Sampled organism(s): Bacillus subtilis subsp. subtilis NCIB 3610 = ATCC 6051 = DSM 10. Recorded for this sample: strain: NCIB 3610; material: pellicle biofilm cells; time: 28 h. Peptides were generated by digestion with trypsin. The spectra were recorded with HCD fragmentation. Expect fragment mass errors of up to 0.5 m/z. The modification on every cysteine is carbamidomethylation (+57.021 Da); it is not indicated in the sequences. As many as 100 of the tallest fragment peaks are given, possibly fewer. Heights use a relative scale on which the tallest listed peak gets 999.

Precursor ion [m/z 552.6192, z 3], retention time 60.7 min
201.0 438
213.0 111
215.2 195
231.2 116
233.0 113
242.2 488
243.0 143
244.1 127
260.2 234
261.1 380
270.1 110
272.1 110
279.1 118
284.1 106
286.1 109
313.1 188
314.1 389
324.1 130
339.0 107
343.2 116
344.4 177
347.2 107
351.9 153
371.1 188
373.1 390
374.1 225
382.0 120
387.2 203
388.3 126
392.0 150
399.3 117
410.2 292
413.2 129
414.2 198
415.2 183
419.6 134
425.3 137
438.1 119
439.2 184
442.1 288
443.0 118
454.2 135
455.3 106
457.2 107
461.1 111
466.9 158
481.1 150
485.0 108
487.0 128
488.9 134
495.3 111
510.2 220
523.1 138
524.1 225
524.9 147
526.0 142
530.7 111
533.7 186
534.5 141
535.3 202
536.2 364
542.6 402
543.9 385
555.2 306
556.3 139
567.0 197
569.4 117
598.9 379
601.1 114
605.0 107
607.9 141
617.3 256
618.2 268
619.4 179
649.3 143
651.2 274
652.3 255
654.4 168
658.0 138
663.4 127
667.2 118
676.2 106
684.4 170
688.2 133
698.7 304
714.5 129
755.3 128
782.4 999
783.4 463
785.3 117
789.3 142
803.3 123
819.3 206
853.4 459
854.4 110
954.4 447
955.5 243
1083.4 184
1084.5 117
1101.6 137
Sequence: AGIAEIM[Oxidation]TAMDYLIK
Assignment confidence: confident
Modified residues: oxidation on M7 | Theoretical neutral mass: 1654.8310 Da | Precursor error: +2.9 ppm | Share of listed intensity explained: 32% | Cleavages seen: 10 of 14 | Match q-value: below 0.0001 | From protein: Peptidase T (pepT, P55179) | Residues: 145-159 | Species: Bacillus subtilis
Matched peaks: b3 or y2-H2O at 242.2; y2 at 260.2; b4 at 313.1; b7 2+ at 351.9; y3 at 373.1; b5 at 442.1; b5 M+1 at 443.0; y4 at 536.2; b6 at 555.2; b6 M+1 at 556.3; y10 2+ at 607.9; y5 at 651.2; b13 2+ at 698.7; b14 2+ or y13-H2O 2+ at 755.3; y6 at 782.4; y6 M+1 at 783.4; b8 at 803.3; y7 at 853.4; y7 M+1 at 854.4; y8 at 954.4; y8 M+1 at 955.5